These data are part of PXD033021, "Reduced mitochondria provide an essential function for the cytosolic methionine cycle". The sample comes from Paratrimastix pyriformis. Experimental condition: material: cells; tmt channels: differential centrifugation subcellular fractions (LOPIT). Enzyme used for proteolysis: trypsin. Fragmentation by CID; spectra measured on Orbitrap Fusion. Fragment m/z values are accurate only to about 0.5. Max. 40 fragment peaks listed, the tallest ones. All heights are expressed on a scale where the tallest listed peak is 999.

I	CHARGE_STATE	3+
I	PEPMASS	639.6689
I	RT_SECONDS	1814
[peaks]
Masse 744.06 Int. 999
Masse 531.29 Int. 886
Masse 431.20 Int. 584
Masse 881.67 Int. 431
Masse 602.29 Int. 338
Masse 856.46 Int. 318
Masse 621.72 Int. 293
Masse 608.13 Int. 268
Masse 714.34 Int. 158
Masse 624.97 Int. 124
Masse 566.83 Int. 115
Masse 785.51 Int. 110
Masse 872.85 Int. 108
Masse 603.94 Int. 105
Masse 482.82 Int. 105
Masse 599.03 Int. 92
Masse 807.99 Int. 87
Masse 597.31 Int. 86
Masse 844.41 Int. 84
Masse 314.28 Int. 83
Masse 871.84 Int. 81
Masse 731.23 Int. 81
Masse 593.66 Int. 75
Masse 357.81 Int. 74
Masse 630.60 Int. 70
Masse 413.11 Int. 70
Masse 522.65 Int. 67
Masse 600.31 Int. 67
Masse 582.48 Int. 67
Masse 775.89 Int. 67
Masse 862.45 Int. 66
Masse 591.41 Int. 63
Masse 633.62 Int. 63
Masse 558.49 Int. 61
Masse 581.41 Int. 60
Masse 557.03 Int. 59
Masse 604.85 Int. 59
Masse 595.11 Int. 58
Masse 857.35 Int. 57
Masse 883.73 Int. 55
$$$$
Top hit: (+229.16)-HGRPAPTDAAPADQQR
Estimated confidence: 90%
Alternative assignments: none in contention
Molecular formula: C77[13C]4H130N27[15N]O26; Calculated mass: 1915.9816 Da; Error: +1.7 ppm; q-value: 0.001; Species: Paratrimastix pyriformis
Assignments: 357.81 y6 2+; 431.20 y3; 531.29 b8 2+; 566.83 b9 2+; 600.31 y5-NH3; 602.29 b10 2+; 714.34 y6; 744.06 b13 2+; 775.89 y15 2+; 785.51 y7; 807.99 b14 2+; 856.46 y8; 857.35 y8 M+1; 871.84 b15 2+